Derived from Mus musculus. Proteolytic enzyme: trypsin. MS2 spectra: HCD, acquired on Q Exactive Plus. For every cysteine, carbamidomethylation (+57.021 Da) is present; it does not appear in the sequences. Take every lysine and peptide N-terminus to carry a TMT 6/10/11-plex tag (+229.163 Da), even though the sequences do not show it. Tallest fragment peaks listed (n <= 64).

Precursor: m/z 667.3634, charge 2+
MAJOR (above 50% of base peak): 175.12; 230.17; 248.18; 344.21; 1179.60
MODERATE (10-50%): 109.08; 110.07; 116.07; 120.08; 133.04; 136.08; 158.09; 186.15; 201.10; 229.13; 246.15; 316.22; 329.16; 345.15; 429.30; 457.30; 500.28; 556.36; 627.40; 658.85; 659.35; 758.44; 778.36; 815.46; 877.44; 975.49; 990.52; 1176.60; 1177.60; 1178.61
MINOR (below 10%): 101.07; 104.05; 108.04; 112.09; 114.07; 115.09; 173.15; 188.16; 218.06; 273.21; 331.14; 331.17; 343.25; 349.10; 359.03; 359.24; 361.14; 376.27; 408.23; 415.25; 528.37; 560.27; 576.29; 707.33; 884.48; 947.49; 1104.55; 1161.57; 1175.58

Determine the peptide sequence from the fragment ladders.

Neutral precursor mass: 1332.712 Da, from m/z 667.3634 at charge 2+.

Here is the y series, read from the C-terminus and starting from water plus a proton (19.018):
y1 175.12: +156.10 = R
y2 246.15: +71.03 = A
y3 359.24: +113.09 = L/I
y5 576.29: +217.05 = a gap that could be C(+57.02) + G
y6 707.33: +131.04 = M
y7 778.36: +71.03 = A
y8 877.44: +99.08 = V
y9 990.52: +113.08 = L/I
Subtract the last y ion from the whole peptide (MH+): 343.20 = N with the terminal +229.16

Starting from a proton (1.007), the b series reads from the N-terminus:
b1 344.21: +343.20 = N with the terminal +229.16
b2 457.30: +113.09 = L/I
b3 556.36: +99.06 = V
b4 627.40: +71.04 = A
b5 758.44: +131.04 = M
b6 815.46: +57.02 = G
b7 975.49: +160.03 = C(+57.02)
The gap from the last b ion to the whole peptide (MH+, less water) is 340.22, which corresponds to a stretch of undetermined residues

It matches NLVAMGCLAR, which is 1332.721 Da by calculation. The mass differences alone cannot distinguish L from I.

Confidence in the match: near certain
Marked peaks: 104.05 [M immonium]; 112.09 [R-NH3 immonium]; 133.04 [C(cam) immonium]; 158.09 [y1-NH3]; 175.12 [y1]; 218.06 [internal GC]; 229.13 [y2-NH3]; 230.17 [intact tag]; 246.15 [y2]; 316.22 [a1]; 331.14 [internal GCL]; 344.21 [b1]; 349.10 [internal MGC]; 359.24 [y3]; 429.30 [a2]; 457.30 [b2]; 528.37 [a3]; 556.36 [b3]; 576.29 [y5]; 627.40 [b4]; 658.85 [prec-NH3 2+]; 707.33 [y6]; 758.44 [b5]; 778.36 [y7]; 815.46 [b6]; 877.44 [y8]; 947.49 [a7]; 975.49 [b7]; 990.52 [y9]